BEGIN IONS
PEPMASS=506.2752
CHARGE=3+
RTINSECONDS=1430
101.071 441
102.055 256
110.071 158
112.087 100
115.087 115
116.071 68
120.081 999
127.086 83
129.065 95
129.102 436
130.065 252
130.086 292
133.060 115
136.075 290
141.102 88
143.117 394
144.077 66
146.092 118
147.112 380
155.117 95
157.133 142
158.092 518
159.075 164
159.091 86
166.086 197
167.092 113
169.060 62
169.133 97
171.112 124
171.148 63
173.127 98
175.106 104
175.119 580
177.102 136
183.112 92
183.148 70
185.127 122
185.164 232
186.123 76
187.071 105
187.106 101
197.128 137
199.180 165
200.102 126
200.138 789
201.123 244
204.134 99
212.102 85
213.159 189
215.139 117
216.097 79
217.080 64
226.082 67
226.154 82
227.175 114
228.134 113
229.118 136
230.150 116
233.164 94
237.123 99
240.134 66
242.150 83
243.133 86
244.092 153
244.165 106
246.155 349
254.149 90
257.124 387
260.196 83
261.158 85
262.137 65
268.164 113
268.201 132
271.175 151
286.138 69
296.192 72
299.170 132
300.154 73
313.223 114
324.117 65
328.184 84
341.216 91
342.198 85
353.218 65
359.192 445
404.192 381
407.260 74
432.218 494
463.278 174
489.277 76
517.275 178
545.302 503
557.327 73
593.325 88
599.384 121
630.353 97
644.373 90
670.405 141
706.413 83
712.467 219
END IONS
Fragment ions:
175.119: y1 +R
246.155: y2 +A
432.218: y4 +GE
545.302: y5 +L
644.373: y6 +V
129.065: b1 +(cam)-A
257.124: b2 +Q
404.192: b3 +F
517.275: b4 +L
630.353: b5 +I
158.092: y1-NH3
101.071: a1
489.277: a4
300.154: int. LGE
341.216: int. QVL
342.198: int. LID
102.055: imm E
112.087: imm R-NH3
120.081: imm F
Hits: {"(cam)-AQFLIDQVLGEAR": "90%"}
Modifications: carbamidomethylation on the N-terminus
Calculated mass: 1515.8045 Da
Error: -0.5 ppm
Share of listed intensity explained: 34%
Bonds covered: 10 of 12
Neutral mass: 1515.804 Da

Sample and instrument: Peptides were generated by digestion with trypsin. Data were collected with HCD fragmentation on Q Exactive HF.